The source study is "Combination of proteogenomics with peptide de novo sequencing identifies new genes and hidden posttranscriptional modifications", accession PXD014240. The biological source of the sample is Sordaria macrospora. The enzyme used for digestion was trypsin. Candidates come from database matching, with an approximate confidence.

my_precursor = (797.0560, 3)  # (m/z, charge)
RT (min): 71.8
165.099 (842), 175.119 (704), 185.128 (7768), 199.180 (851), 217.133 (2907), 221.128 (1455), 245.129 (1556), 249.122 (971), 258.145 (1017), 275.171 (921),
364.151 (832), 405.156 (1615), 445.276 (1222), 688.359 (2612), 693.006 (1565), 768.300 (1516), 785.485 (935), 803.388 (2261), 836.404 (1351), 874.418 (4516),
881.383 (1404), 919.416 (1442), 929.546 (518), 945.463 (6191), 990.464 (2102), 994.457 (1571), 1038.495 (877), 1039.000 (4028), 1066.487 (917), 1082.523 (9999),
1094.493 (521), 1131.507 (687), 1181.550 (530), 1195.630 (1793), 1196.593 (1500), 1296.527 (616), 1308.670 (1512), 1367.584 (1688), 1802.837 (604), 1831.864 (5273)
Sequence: ALEPFC(cam)SEFLIHAADNEGLQK
Confidence in the match: 99%
Not ruled out: none found
PTMs: carbamidomethylation on C6
Elemental formula: C106H161N27O34S
Calculated monoisotopic mass: 2388.1420 Da
Precursor error: +1.7 ppm
Matched intensity: 64%
Backbone bonds with an ion: 10 of 20
From protein: Phosphoribosylformimino-5-aminoimidazole carboxamide ribotide isomerase (SMACR_02273, A0A8S8ZFS5)
Position in protein: 19-39
Taxon: Sordaria macrospora
Precursor neutral mass: 2388.146 Da
Identified fragments:
165.099 (842) "?", 175.119 (704) "?", 185.128 (7768) "b2", 199.180 (851) "?", 217.133 (2907) "PF-28 internal", 221.128 (1455) "?", 245.129 (1556) "PF internal", 249.122 (971) "?", 258.145 (1017) "y2-17", 275.171 (921) "y2",
364.151 (832) "SEF internal", 405.156 (1615) "PFC(cam) internal", 445.276 (1222) "y4", 688.359 (2612) "y6", 693.006 (1565) "?", 768.300 (1516) "PFC(cam)SEF internal", 785.485 (935) "?", 803.388 (2261) "y7", 836.404 (1351) "?", 874.418 (4516) "y8",
881.383 (1404) "?", 919.416 (1442) "?", 929.546 (518) "?", 945.463 (6191) "y9", 990.464 (2102) "?", 994.457 (1571) "?", 1038.495 (877) "y18^2", 1039.000 (4028) "?", 1066.487 (917) "?", 1082.523 (9999) "y10",
1094.493 (521) "y19-17^2", 1131.507 (687) "?", 1181.550 (530) "?", 1195.630 (1793) "?", 1196.593 (1500) "?", 1296.527 (616) "?", 1308.670 (1512) "?", 1367.584 (1688) "?", 1802.837 (604) "?", 1831.864 (5273) "y16"